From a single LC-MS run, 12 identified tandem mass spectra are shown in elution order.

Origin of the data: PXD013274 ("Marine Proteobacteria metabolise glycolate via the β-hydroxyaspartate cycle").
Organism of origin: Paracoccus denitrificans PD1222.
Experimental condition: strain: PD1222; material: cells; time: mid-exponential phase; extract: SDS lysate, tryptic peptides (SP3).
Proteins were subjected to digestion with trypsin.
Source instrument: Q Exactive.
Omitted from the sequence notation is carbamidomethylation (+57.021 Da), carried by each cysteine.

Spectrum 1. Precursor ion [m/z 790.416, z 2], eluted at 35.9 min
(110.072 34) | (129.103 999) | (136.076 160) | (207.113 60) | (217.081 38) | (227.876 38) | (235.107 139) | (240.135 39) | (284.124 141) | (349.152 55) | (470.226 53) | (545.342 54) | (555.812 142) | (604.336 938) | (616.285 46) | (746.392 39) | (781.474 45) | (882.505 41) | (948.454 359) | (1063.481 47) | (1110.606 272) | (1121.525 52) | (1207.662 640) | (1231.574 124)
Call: DEKPPMTHVVLTGR - 0.90
Annotated peaks:
* 545.342 = y5
* 781.474 = y7
* 882.505 = y8
* 1110.606 = y10
* 555.812 = y10²⁺
* 1207.662 = y11
* 604.336 = y11²⁺
* 470.226 = b4
* 217.081 = a2
* 110.072 = imm. H

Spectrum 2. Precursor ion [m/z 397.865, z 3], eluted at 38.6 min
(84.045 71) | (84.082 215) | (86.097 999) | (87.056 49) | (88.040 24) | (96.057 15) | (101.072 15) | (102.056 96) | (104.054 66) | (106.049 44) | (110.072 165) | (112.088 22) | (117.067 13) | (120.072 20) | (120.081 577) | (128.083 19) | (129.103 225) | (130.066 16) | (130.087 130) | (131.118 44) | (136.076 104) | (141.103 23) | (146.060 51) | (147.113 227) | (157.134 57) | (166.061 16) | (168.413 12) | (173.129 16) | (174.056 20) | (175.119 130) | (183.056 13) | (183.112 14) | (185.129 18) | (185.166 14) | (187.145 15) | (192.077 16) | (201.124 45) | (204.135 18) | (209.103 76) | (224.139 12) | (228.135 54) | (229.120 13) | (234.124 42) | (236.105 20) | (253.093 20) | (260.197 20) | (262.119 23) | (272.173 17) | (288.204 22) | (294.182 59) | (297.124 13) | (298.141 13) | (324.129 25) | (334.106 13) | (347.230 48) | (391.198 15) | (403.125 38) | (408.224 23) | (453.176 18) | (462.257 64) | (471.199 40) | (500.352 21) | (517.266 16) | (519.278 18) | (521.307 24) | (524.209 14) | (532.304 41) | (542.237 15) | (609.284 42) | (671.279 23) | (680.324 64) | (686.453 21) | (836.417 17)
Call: FAHDAELNFK - 0.99
Annotated peaks:
* 147.113 = y1
* 294.182 = y2
* 408.224 = y3
* 521.307 = y4
* 836.417 = y7
* 471.199 = b4
* 236.105 = b4²⁺
* 542.237 = b5
* 671.279 = b6
* 129.103 = y1-H2O
* 130.087 = y1-NH3
* 391.198 = y3-NH3
* 209.103 = internal AH
* 228.135 = internal LN
* 234.124 = internal NF-CO
* 253.093 = internal HD
* 262.119 = internal NF
* 324.129 = internal AHD
* 453.176 = internal HDAE
* 84.045 = imm. E-H2O
* 84.082 = imm. K-NH3
* 86.097 = imm. L/I
* 87.056 = imm. N
* 88.040 = imm. D
* 102.056 = imm. E
* 110.072 = imm. H
* 120.081 = imm. F

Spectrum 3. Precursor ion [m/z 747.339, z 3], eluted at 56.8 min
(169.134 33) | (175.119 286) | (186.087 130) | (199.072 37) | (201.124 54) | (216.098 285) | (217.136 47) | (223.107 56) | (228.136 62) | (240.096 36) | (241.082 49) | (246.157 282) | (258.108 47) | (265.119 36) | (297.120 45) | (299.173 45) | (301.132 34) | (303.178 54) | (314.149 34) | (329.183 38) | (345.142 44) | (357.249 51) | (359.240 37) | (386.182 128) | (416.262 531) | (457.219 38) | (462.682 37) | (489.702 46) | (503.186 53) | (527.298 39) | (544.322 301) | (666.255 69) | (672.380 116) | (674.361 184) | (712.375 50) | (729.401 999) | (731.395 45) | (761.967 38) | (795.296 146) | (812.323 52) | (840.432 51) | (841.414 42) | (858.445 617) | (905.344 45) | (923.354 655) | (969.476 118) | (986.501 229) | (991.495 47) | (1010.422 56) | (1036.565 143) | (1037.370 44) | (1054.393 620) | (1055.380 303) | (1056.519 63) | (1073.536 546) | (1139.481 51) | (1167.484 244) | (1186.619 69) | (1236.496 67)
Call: SYDHYEQMLSQEGQQGLAR - 0.99
Annotated peaks:
* 175.119 = y1
* 246.157 = y2
* 359.240 = y3
* 416.262 = y4
* 544.322 = y5
* 672.380 = y6
* 729.401 = y7
* 858.445 = y8
* 986.501 = y9
* 1073.536 = y10
* 1186.619 = y11
* 503.186 = b4
* 666.255 = b5
* 795.296 = b6
* 923.354 = b7
* 1054.393 = b8
* 1167.484 = b9
* 527.298 = y5-NH3
* 712.375 = y7-NH3
* 840.432 = y8-H2O
* 841.414 = y8-NH3
* 969.476 = y9-NH3
* 905.344 = b7-H2O
* 1037.370 = b8-NH3
* 1236.496 = b10-H2O
* 223.107 = a2
* 1139.481 = a9
* 186.087 = internal GQ
* 201.124 = internal LS
* 216.098 = internal SQ
* 240.096 = internal EQ-H2O
* 258.108 = internal EQ
* 299.173 = internal QGL
* 301.132 = internal HY
* 314.149 = internal GQQ
* 329.183 = internal LSQ
* 345.142 = internal SQE

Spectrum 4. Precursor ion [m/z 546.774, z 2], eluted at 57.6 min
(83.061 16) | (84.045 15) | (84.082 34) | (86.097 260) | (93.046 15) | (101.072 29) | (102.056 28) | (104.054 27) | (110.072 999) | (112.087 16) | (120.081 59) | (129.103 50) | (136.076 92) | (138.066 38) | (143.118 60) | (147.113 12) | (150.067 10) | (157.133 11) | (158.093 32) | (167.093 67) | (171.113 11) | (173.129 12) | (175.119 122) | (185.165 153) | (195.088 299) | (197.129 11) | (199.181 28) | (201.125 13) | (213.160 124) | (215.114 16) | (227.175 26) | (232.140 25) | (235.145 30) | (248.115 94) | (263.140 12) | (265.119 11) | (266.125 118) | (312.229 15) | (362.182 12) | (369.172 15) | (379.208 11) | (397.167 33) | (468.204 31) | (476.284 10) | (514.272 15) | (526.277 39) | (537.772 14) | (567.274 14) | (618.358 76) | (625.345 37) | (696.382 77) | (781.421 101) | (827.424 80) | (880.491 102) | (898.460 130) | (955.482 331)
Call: HGAMAVFFGR - 0.99
Annotated peaks:
* 175.119 = y1
* 232.140 = y2
* 379.208 = y3
* 526.277 = y4
* 625.345 = y5
* 696.382 = y6
* 827.424 = y7
* 898.460 = y8
* 955.482 = y9
* 195.088 = b2
* 266.125 = b3
* 397.167 = b4
* 468.204 = b5
* 567.274 = b6
* 158.093 = y1-NH3
* 215.114 = y2-NH3
* 362.182 = y3-NH3
* 248.115 = b3-H2O
* 167.093 = a2
* 369.172 = a4
* 537.772 = prec-H2O²⁺
* 143.118 = internal AV-CO
* 171.113 = internal AV
* 104.054 = imm. M
* 110.072 = imm. H
* 112.087 = imm. R-NH3
* 120.081 = imm. F

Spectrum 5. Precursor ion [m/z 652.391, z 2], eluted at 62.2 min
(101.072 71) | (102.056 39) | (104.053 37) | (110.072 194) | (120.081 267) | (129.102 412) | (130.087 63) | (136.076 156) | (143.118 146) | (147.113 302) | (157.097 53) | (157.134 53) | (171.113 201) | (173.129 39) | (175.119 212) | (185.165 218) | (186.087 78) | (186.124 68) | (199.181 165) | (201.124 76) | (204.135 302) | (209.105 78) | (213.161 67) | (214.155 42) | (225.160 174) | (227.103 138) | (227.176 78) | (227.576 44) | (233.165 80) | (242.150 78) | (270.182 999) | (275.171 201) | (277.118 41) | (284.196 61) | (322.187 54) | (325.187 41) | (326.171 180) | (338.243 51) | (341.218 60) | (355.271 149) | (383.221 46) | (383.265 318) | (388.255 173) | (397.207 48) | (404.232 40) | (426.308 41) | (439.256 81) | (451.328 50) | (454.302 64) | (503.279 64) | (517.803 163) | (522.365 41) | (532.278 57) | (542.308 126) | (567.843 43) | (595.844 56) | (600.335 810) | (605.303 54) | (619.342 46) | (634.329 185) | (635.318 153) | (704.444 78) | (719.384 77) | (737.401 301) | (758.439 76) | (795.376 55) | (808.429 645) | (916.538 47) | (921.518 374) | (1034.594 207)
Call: LGVLLAHPDLAGK - 0.99
Annotated peaks:
* 147.113 = y1
* 204.135 = y2
* 275.171 = y3
* 388.255 = y4
* 503.279 = y5
* 600.335 = y6
* 737.401 = y7
* 808.429 = y8
* 921.518 = y9
* 1034.594 = y10
* 517.803 = y10²⁺
* 595.844 = y12²⁺
* 171.113 = b2
* 270.182 = b3
* 383.265 = b4
* 704.444 = b7
* 129.102 = y1-H2O
* 130.087 = y1-NH3
* 186.124 = y2-H2O
* 719.384 = y7-H2O
* 143.118 = a2
* 355.271 = a4
* 157.097 = internal GV
* 185.165 = internal VL-CO
* 199.181 = internal LL-CO
* 209.105 = internal AH
* 213.161 = internal VL
* 227.176 = internal LL
* 242.150 = internal LAG
* 322.187 = internal LAH
* 326.171 = internal PDL
* 397.207 = internal PDLA
* 110.072 = imm. H

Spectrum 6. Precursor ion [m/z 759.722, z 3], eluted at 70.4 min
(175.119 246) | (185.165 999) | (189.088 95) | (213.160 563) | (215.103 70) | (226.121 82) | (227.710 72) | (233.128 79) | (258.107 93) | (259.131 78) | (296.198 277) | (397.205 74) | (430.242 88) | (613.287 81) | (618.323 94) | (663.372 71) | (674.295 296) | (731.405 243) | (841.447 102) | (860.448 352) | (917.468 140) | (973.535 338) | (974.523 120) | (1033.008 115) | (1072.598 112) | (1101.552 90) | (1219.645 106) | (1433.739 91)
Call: IVSTSQEVDVM[+15.9949]VLEIDEAKR - 0.90
Annotated peaks:
* 175.119 = y1
* 618.323 = y5
* 731.405 = y6
* 860.448 = y7
* 973.535 = y8
* 1072.598 = y9
* 1219.645 = y10
* 1433.739 = y12
* 1033.008 = y18²⁺
* 213.160 = b2
* 185.165 = a2
* 189.088 = internal ST
* 215.103 = internal VD
* 258.107 = internal QE

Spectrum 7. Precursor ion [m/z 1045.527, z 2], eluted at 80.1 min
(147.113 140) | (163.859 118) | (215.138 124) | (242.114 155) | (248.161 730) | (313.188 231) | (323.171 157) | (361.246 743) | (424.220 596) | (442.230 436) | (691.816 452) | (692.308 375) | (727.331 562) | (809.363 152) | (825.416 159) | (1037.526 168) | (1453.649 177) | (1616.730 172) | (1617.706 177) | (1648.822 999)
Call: PGSVTPHTEFEAEAYILTK - 0.90
Annotated peaks:
* 147.113 = y1
* 248.161 = y2
* 361.246 = y3
* 1648.822 = y14
* 242.114 = b3
* 442.230 = b5
* 691.816 = b13²⁺
* 1453.649 = b14
* 727.331 = b14²⁺
* 1616.730 = b15
* 323.171 = b4-H2O
* 424.220 = b5-H2O
* 215.138 = internal LT

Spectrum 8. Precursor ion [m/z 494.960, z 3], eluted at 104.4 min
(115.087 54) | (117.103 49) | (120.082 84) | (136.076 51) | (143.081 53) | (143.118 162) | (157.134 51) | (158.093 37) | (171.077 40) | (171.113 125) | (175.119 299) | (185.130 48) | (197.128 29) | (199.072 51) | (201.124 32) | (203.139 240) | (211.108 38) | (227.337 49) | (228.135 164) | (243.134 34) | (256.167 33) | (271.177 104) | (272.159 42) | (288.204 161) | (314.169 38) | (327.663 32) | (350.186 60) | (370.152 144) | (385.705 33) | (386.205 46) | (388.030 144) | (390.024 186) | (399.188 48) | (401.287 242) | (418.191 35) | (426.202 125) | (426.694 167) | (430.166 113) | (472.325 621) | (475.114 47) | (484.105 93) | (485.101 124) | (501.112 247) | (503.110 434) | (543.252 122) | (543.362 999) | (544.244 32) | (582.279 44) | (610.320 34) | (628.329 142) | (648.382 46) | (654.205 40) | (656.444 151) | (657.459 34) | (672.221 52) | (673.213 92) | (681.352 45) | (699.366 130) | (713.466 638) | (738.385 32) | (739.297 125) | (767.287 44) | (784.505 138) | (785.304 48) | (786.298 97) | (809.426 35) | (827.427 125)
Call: VQSALEAAGLAALIR - 0.99
Annotated peaks:
* 175.119 = y1
* 288.204 = y2
* 401.287 = y3
* 472.325 = y4
* 543.362 = y5
* 656.444 = y6
* 713.466 = y7
* 784.505 = y8
* 228.135 = b2
* 386.205 = b4
* 628.329 = b6
* 699.366 = b7
* 827.427 = b9
* 158.093 = y1-NH3
* 271.177 = y2-NH3
* 211.108 = b2-NH3
* 610.320 = b6-H2O
* 681.352 = b7-H2O
* 115.087 = internal AA-CO
* 143.081 = internal AA
* 143.118 = internal GL-CO
* 157.134 = internal AL-CO
* 171.113 = internal GL
* 185.130 = internal AL
* 243.134 = internal LE
* 256.167 = internal LAA
* 272.159 = internal SAL
* 314.169 = internal ALE

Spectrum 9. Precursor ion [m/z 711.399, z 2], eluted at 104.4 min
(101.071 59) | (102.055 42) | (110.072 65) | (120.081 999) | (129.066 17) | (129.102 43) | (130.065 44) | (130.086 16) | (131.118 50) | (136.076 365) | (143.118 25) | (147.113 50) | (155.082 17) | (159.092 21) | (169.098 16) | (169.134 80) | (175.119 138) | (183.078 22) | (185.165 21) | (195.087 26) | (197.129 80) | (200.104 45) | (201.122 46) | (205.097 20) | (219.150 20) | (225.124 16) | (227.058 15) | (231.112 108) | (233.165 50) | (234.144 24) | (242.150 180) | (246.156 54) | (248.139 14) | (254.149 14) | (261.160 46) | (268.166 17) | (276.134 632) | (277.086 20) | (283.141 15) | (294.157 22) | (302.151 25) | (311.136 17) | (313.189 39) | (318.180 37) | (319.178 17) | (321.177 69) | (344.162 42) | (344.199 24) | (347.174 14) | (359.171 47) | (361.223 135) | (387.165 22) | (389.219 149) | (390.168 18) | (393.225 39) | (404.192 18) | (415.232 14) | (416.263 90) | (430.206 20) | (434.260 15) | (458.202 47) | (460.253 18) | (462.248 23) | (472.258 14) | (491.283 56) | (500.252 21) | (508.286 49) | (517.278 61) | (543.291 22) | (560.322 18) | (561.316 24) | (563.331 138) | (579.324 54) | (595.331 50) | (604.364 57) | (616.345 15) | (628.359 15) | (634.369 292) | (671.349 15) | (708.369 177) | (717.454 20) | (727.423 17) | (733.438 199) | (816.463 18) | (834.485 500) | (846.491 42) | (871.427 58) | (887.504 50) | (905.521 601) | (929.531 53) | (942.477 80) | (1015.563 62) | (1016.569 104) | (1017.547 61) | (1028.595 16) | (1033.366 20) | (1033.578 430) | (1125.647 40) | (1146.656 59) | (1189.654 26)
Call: AGFLQATVAFGLAR - 0.99
Annotated peaks:
* 175.119 = y1
* 246.156 = y2
* 416.263 = y4
* 563.331 = y5
* 634.369 = y6
* 733.438 = y7
* 834.485 = y8
* 905.521 = y9
* 1033.578 = y10
* 1146.656 = y11
* 129.066 = b2
* 276.134 = b3
* 389.219 = b4
* 517.278 = b5
* 887.504 = y9-H2O
* 1015.563 = y10-H2O
* 508.286 = y10-H2O²⁺
* 500.252 = b5-NH3
* 671.349 = b7-H2O
* 101.071 = a2
* 248.139 = a3
* 361.223 = a4
* 200.104 = internal QA
* 201.122 = internal TV
* 205.097 = internal GF
* 233.165 = internal FL-CO
* 242.150 = internal LQ
* 261.160 = internal FL
* 313.189 = internal LQA
* 318.180 = internal GFL
* 460.253 = internal FLQA
* 120.081 = imm. F

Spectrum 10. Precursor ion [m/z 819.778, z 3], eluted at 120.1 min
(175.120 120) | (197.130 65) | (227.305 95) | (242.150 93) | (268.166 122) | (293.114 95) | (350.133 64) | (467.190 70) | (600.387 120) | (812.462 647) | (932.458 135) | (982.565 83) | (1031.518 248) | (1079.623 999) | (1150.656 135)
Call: LQAFSAAGADVLYAPGLPDLQAIR - 0.90
Annotated peaks:
* 175.120 = y1
* 600.387 = y5
* 812.462 = y7
* 982.565 = y9
* 1079.623 = y10
* 1150.656 = y11
* 242.150 = b2
* 932.458 = b10
* 1031.518 = b11
* 268.166 = internal PGL

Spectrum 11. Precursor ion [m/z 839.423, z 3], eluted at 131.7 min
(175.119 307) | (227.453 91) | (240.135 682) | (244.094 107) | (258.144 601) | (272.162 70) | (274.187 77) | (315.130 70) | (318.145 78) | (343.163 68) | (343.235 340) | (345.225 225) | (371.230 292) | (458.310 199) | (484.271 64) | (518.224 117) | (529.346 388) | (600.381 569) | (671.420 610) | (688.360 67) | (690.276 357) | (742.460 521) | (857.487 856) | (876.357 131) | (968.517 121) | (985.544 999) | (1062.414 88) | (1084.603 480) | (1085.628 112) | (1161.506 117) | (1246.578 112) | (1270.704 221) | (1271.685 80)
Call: VSALPGYAEGDWWVQDAAAALAVR - 0.99
Annotated peaks:
* 175.119 = y1
* 274.187 = y2
* 345.225 = y3
* 458.310 = y4
* 529.346 = y5
* 600.381 = y6
* 671.420 = y7
* 742.460 = y8
* 857.487 = y9
* 985.544 = y10
* 1084.603 = y11
* 1270.704 = y12
* 258.144 = b3
* 371.230 = b4
* 688.360 = b7
* 1246.578 = b12
* 968.517 = y10-NH3
* 484.271 = y10-H2O²⁺
* 240.135 = b3-H2O
* 343.235 = a4
* 244.094 = internal QD
* 272.162 = internal SAL
* 315.130 = internal QDA
* 318.145 = internal PGY
* 343.163 = internal VQD
* 518.224 = internal PGYAE

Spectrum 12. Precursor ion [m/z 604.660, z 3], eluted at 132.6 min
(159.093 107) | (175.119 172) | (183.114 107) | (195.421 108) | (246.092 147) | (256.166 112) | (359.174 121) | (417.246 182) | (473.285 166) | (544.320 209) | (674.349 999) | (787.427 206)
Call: AAILNAWGDLIAADLER - 0.90
Annotated peaks:
* 175.119 = y1
* 417.246 = y3
* 674.349 = y6
* 787.427 = y7
* 256.166 = b3
* 159.093 = imm. W